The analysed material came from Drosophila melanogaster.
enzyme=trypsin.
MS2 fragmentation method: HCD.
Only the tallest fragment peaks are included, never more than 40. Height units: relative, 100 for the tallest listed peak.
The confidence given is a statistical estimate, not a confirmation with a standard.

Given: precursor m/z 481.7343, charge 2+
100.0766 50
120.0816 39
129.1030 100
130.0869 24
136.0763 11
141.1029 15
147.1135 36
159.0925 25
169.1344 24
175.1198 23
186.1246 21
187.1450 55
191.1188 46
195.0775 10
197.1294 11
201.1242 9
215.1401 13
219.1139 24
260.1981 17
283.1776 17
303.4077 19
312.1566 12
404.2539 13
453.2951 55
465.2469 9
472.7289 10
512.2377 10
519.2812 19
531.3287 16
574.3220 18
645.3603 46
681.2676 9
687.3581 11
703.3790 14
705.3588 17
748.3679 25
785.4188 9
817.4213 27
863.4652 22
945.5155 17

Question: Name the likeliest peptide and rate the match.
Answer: QEWDSAVK
Conf.: 99%
Could also be: none found

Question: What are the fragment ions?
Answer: y1 = 147.1135; y4 = 404.2539; y5 = 519.2812; y6 = 705.3588; y1-H2O = 129.1030; y1-NH3 = 130.0869; y6-H2O = 687.3581; parent-H2O++ = 472.7289; Imm-W = 159.0925